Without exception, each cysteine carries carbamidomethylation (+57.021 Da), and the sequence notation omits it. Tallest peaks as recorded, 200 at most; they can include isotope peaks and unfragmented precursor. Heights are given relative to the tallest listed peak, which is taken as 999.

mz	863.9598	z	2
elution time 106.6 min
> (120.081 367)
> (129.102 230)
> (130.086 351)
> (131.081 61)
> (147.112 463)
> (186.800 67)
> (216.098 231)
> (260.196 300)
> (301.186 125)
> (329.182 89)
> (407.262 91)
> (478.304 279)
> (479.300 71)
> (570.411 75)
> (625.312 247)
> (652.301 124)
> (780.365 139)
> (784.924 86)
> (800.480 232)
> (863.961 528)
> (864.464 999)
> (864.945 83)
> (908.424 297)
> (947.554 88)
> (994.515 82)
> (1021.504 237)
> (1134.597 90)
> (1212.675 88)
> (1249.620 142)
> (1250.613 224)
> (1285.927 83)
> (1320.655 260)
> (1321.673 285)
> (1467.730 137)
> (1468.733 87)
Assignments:
ion	m/z
F immonium	120.08
y1-H2O	129.10
y1-NH3	130.09
a2	131.08
y1	147.11
b3	216.10
y2	260.20
a4	301.19
b4	329.18
y3	407.26
y4	478.30
b12 2+	625.31
b7	652.30
b8	780.37
y14 2+	784.92
precursor 2+	863.96
precursor 2+ isotope	864.46
b9	908.42
y8	947.55
b10	1021.50
b11	1134.60
y10	1212.68
b12	1249.62
b13	1320.66
b14	1467.73
b14 isotope	1468.73
Call: SAGLADHQQILDAFIK
Estimated probability: 99%
Formula: C77H123N21O24
Explained intensity: 84%
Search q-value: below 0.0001
Protein: Uncharacterized protein (CHLRE_07g347150v5, A0A2K3DL15)
Residues: 62-77

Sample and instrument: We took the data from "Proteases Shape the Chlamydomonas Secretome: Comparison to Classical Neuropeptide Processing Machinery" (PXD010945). Sample organism: Chlamydomonas reinhardtii. Enzyme used for proteolysis: trypsin. Which instrument? Orbitrap Fusion.